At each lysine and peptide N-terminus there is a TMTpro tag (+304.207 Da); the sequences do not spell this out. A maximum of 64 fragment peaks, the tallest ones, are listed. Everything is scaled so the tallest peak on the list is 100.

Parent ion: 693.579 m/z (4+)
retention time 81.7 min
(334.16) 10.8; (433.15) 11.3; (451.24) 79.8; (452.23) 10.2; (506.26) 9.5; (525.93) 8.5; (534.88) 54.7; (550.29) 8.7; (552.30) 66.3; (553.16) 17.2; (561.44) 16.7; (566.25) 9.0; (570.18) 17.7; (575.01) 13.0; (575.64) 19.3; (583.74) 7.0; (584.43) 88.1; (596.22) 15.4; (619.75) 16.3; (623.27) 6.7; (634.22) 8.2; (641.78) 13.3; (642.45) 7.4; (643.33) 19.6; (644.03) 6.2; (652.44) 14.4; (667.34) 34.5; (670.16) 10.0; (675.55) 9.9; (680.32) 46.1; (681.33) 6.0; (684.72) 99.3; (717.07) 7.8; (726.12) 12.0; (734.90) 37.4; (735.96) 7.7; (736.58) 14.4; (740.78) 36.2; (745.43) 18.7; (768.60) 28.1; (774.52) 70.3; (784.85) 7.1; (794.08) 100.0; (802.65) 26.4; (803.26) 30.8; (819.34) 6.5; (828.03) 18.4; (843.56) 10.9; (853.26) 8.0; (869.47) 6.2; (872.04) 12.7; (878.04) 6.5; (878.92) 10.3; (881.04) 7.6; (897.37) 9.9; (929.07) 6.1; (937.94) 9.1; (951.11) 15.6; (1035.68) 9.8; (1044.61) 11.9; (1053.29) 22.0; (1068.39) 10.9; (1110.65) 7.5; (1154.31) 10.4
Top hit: QYANDN[Deamidated]GVDGEWTYDDATK
Certainty: 0.50
Lower-ranked matches: QYAN[Deamidated]DNGVDGEWTYDDATK (prob. 0.40)
Localization is not certain.
Source protein: Immunoglobulin G-binding protein G (spg, P06654)
Residues: 258-276
Peak identities for the first candidate:
  433.15 b1
  451.24 y1
  452.23 y1 M+1
  534.88 b7++
  552.30 y2
  553.16 y2 M+1
  584.43 b8++
  596.22 b2
  623.27 y3
  641.78 b9++
  652.44 y8++
  667.34 b3
  670.16 b10++
  717.07 y9++
  734.90 b11++
  745.43 y10++
  803.26 y11++
  828.03 b12++
  853.26 y5
  869.47 b13-H2O++
  872.04 y13-H2O++
  881.04 y13++
  1053.29 y16++
  1068.39 b7
  1110.65 b17++

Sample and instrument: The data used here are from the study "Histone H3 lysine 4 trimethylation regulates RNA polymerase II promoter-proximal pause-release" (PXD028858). The biological material was derived from Mus musculus. The sample: strain: E14 embryonic stem cells, DPY30-mAID; material: cells; extract: immunoprecipitate; mixed conditions: vehicle (DMSO) 0 h and auxin 8 h; anti-RNA polymerase II and IgG control pull-downs. Enzyme: trypsin. How were the spectra acquired? On Orbitrap Fusion Lumos, using CID. MS2 resolution: low (0.5 m/z tolerance).